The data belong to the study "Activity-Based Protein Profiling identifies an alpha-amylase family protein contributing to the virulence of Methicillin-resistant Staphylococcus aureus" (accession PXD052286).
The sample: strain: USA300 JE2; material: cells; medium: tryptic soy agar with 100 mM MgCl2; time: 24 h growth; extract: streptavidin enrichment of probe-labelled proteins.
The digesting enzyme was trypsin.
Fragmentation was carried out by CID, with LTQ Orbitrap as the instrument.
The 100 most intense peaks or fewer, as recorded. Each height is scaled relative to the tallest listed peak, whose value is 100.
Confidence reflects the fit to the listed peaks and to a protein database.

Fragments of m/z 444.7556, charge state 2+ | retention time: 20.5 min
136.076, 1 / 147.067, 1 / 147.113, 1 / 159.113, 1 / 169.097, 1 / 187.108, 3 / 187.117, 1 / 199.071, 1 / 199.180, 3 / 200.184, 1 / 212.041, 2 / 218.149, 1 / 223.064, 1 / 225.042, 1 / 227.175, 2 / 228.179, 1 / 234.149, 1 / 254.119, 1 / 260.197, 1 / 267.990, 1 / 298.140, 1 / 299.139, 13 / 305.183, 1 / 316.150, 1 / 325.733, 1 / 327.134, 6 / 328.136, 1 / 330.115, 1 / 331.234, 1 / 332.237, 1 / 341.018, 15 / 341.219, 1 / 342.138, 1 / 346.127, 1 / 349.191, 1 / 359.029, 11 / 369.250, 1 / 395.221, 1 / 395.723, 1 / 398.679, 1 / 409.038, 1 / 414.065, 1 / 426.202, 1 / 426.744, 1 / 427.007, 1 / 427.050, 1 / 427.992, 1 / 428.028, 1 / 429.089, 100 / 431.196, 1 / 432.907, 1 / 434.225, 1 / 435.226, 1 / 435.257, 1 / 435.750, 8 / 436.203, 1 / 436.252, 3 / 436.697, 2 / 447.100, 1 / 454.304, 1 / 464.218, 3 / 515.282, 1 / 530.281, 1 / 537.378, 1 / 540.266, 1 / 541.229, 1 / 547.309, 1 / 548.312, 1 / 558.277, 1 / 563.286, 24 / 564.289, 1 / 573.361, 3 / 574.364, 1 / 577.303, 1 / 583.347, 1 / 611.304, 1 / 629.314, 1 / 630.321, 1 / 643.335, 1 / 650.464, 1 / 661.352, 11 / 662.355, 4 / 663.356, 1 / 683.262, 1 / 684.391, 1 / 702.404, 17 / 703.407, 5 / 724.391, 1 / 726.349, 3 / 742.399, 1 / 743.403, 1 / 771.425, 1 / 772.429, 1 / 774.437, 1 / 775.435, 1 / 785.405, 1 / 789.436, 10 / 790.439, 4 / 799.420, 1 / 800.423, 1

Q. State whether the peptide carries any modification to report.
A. No modification to report.

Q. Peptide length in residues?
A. It contains 8 residues.

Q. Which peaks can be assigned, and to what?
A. 147.113 is y1 +K; 260.197 is y2 +L; 331.234 is y3 +A; 573.361 is y5 +EI; 702.404 is y6 +E; 789.436 is y7 +S; 395.221 is y7++; 187.108 is b2 +VS; 316.150 is b3 +E; 558.277 is b5 +EI; 629.314 is b6 +A; 742.399 is b7 +L; 684.391 is y6-H2O; 771.425 is y7-H2O; 169.097 is b2-H2O; 298.140 is b3-H2O; 540.266 is b5-H2O; 611.304 is b6-H2O; 724.391 is b7-H2O; 159.113 is a2; 530.281 is a5; 435.750 is precursor-H2O++; 332.237 is y3 isotope; 395.723 is y7++ isotope; 436.252 is precursor-H2O++ isotope; 574.364 is y5 isotope; 630.321 is b6 isotope; 703.407 is y6 isotope; 743.403 is b7 isotope; 772.429 is y7-H2O isotope; 790.439 is y7 isotope

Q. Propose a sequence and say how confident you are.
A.
  VSEEIALK, 99%